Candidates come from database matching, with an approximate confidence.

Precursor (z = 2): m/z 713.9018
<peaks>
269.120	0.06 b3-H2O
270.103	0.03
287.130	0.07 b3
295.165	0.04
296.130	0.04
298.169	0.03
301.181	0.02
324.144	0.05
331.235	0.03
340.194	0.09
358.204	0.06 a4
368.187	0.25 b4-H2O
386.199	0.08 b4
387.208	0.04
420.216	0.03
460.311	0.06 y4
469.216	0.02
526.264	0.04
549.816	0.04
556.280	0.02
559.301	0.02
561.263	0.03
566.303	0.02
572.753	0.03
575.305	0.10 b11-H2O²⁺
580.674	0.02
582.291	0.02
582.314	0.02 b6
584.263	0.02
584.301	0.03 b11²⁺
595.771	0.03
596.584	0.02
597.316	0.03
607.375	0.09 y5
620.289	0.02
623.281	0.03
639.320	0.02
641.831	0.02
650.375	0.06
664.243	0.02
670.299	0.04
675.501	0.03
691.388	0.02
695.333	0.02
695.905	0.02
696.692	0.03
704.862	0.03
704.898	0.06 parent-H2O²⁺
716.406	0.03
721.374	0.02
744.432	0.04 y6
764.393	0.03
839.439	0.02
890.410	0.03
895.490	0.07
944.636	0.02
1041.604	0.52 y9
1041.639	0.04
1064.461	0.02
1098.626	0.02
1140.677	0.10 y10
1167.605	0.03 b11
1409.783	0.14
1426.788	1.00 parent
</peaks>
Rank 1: [+57.0215]-AGTVPVTHFTVIK
ID confidence: likely, 65%
Alternative assignments: something unlisted, unlikely, 35%

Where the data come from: Proteolysis was carried out with trypsin.